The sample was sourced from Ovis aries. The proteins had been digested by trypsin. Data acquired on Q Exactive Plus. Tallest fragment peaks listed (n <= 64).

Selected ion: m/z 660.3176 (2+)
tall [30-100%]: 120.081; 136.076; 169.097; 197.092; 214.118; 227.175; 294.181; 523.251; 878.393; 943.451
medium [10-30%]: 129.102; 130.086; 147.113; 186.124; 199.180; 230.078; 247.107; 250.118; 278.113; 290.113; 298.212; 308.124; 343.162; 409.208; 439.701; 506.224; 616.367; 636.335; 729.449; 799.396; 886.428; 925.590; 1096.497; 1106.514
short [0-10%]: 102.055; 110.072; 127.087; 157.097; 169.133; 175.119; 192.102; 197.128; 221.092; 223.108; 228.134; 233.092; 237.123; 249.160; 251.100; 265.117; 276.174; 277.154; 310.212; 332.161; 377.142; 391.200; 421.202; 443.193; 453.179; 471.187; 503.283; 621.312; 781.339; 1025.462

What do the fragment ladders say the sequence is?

The precursor, m/z 660.3176 with charge state 2+, has neutral mass 1318.621 Da.

y ladder as read from the C-terminus, with water plus a proton (19.018) as the base:
y1 147.113: +128.095 = K
y2 294.181: +147.068 = F
y3 409.208: +115.027 = D
y4 523.251: +114.043 = N
y5 636.335: +113.084 = L/I
y6 799.396: +163.061 = Y
y7 886.428: +87.032 = S
y8 943.451: +57.023 = G
y9 1106.514: +163.063 = Y
Remaining mass between the last y ion and MH+: 213.11 = perhaps G + R, or N + V (order unknown)

That gives [213.11]YGSYLNDFK; these steps do not settle the rest. L stands for leucine or isoleucine, which have the same mass.

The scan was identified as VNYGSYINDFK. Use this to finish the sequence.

The gap of 213.11 is VN, calculated 213.111.
The peptide's calculated mass is 1318.619 Da.

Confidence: very strong
Peaks accounted for: 120.081 [imm(F)]; 129.102 [y1-H2O]; 130.086 [y1-NH3]; 136.076 [imm(Y)]; 147.113 [y1]; 186.124 [a2]; 197.092 [b2-NH3]; 214.118 [b2]; 221.092 [int(YG)]; 223.108 [int(SY-CO)]; 228.134 [int(IN)]; 230.078 [int(ND)]; 233.092 [int(SY-H2O)]; 250.118 [int(NY-CO)]; 251.100 [int(SY)]; 277.154 [y2-NH3]; 278.113 [int(NY)]; 290.113 [int(YGS-H2O)]; 294.181 [y2]; 308.124 [int(YGS)]; 343.162 [int(IND)]; 377.142 [int(NDF)]; 391.200 [y3-H2O]; 409.208 [y3]; 471.187 [int(YGSY)]; 506.224 [y4-NH3]; 523.251 [y4]; 636.335 [y5]; 799.396 [y6]; 886.428 [y7]; 943.451 [y8]; 1106.514 [y9]